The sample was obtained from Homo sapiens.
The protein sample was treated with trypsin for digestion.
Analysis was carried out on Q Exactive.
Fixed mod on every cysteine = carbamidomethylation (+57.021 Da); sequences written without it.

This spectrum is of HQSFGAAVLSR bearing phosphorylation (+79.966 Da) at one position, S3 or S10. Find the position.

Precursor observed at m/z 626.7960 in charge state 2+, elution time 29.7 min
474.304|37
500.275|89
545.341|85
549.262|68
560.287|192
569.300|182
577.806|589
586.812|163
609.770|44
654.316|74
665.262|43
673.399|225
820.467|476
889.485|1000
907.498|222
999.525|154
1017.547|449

S3 accounts for y(5) at 545.341, y(7) at 673.399 and y(8) at 820.467, which S10 cannot do. The site turns out to be S3: HQS(ph)FGAAVLSR.

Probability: 99%
Assigned peaks: 474.30 y(4); 545.34 y(5); 549.26 y(10)-H2O++; 577.81 precursor-H3PO4++; 673.40 y(7); 820.47 y(8); 889.49 y(9)-H3PO4; 1017.55 y(10)-H3PO4